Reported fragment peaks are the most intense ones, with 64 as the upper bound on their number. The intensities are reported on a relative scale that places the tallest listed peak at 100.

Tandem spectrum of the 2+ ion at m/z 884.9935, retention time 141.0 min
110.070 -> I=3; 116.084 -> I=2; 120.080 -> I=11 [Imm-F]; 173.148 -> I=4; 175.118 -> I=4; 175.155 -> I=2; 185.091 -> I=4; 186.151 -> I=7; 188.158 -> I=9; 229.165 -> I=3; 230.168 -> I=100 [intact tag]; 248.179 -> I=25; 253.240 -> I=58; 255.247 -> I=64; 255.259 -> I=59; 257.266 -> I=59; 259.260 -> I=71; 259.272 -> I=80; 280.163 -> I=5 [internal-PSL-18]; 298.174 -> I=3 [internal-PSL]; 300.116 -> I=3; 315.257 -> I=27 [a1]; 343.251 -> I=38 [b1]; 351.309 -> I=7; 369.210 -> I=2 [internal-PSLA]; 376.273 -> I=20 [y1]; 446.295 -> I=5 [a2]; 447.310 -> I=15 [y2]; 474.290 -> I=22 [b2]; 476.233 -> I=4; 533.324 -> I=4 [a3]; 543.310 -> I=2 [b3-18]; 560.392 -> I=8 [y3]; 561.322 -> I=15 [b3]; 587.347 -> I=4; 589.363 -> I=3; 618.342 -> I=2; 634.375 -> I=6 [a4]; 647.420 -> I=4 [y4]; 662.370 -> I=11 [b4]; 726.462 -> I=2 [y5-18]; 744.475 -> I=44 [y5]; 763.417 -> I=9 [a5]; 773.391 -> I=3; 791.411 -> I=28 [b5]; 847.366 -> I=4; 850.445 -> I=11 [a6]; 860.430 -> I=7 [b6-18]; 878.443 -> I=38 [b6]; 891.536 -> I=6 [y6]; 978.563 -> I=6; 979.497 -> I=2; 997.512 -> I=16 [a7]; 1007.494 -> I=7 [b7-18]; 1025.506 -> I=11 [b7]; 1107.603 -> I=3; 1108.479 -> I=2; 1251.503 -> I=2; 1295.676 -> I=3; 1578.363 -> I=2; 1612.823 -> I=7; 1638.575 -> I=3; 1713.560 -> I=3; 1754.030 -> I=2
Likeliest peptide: [+229.1629]-LMSTESFPSLAK[+229.1629], 99%
Formula: C74[13C]8H135N15[15N]2O23S | Theoretical neutral mass: 1767.9847 Da | Precursor error: -6.9 ppm | Backbone bonds with an ion: 11 of 11 | From protein: Small ribosomal subunit protein mS39 (MGAL_10B016684, A0A8B6H645) | Location: 629-640 | Organism: Mytilus galloprovincialis | Neutral mass: 1767.972 Da | Residues whose order the peaks leave open: none

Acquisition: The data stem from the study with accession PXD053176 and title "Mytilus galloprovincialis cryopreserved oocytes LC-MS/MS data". The analysed material came from Mytilus galloprovincialis. The proteins underwent trypsin digestion. Spectrometer: LTQ Orbitrap Elite.